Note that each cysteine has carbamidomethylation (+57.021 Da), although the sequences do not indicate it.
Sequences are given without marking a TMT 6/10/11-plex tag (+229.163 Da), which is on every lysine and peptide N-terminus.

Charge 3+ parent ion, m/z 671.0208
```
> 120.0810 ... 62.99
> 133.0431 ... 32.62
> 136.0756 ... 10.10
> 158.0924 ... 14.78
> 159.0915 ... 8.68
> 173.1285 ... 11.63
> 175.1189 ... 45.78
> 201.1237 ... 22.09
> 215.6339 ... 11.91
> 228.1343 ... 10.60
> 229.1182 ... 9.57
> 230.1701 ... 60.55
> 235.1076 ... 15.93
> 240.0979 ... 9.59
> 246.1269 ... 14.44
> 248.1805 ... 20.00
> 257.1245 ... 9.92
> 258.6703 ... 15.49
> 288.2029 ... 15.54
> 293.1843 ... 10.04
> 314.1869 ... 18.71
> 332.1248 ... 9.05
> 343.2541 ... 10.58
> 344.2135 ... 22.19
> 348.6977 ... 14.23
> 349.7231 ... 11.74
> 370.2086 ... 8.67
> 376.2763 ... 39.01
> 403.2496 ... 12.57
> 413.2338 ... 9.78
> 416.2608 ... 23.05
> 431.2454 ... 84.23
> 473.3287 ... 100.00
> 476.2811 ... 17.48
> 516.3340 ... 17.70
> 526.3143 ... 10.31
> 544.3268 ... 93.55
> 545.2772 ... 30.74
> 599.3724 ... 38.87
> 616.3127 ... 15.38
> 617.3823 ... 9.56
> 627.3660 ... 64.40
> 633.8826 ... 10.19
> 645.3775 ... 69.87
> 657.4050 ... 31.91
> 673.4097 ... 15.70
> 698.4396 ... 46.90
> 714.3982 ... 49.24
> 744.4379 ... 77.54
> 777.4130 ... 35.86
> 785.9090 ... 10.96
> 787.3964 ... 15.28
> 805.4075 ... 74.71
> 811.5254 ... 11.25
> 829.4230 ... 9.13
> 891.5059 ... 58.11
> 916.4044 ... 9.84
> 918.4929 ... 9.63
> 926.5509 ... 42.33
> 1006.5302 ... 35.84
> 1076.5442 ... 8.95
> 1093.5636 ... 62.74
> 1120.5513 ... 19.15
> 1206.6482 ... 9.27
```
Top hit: NSLTCISDFSLQQLR
Est. probability: 99%
Elemental formula: C83[13C]4H144N23[15N]O28S | Theoretical neutral mass: 2010.0407 Da | Error: -0.1 ppm | Cleavages seen: 13 of 14 | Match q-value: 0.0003 | Taxon: Homo sapiens | Residues whose order the peaks leave open: L11-Q12
Peaks accounted for:
- y1, 175.1189
- y2, 288.2029
- y3, 416.2608
- y5, 657.4050
- y6, 744.4379
- y7, 891.5059
- y8, 1006.5302
- y9, 1093.5636
- y10, 1206.6482
- b1, 344.2135
- b2, 431.2454
- b3, 544.3268
- b4, 645.3775
- b5, 805.4075
- b6, 918.4929
- b8, 1120.5513
- y1-NH3, 158.0924
- y9-NH3, 1076.5442
- b2-H2O, 413.2338
- b3-H2O, 526.3143
- b4-H2O, 627.3660
- b5-H2O, 787.3964
- a2, 403.2496
- a3, 516.3340
- a4, 617.3823
- a5, 777.4130
- int(SL-CO), 173.1285
- int(SL), 201.1237
- int(FS), 235.1076
- int(QQ), 257.1245
- int(LQQ), 370.2086
- F immonium, 120.0810
- C(cam) immonium, 133.0431
- tag ion, 230.1701

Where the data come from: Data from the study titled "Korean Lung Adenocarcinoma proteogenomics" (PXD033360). The origin of the sample is Homo sapiens. Sample details: material: lung tissue; clinical group: never-smoker lung adenocarcinoma without EGFR or ALK alteration; extract: tryptic peptides, high-pH reversed-phase fraction, global proteome; fraction: 5. Proteins were proteolysed with trypsin. The mass spectrometer used was Q Exactive, with HCD as the fragmentation method.